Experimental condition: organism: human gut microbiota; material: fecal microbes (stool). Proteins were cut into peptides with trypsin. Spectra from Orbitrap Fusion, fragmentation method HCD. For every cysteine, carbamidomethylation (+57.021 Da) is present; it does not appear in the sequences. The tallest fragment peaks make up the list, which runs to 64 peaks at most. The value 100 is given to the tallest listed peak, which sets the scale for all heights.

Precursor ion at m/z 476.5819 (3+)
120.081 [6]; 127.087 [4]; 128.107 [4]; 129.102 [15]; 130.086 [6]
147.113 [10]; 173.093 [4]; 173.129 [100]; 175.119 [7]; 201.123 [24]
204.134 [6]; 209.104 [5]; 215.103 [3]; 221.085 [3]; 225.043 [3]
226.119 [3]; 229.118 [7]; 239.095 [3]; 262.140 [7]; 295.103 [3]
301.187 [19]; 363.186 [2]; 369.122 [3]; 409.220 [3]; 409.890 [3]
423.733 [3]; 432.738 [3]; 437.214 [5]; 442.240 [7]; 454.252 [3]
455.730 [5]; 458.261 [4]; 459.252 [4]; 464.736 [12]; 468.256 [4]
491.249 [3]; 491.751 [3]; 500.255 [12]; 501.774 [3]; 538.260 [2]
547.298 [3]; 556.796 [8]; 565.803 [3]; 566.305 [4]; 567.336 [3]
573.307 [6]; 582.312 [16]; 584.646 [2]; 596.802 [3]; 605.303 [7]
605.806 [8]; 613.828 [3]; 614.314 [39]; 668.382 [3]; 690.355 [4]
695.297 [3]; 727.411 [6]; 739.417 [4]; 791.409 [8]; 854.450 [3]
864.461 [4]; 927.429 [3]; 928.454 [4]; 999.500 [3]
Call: SIDIAHTNM[Oxidation]KPGK
Probability correct: 99%
Competing matches: n/a
Formula: C60H102N18O20S
Precursor error: +0.0 ppm
Share of listed intensity explained: 71%
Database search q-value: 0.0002
Fragment matches: 147.113 [y1], 204.134 [y2], 301.187 [y3], 690.355 [y6], 791.409 [y7], 464.736 [y8++], 999.500 [y9], 500.255 [y9++], 556.796 [y10++], 614.314 [y11++], 201.123 [b2], 129.102 [y1-H2O], 130.086 [y1-NH3], 727.411 [y7-CH4SO], 432.738 [y8-CH4SO++], 455.730 [y8-H2O++], 468.256 [y9-CH4SO++], 491.249 [y9-H2O++], 582.312 [y11-CH4SO++], 605.303 [y11-H2O++], 173.129 [a2], 209.104 [AH internal], 229.118 [ID internal], 437.214 [DIAH internal], 491.751 [y9-H2O++ 13C], 605.806 [y11-H2O++ 13C]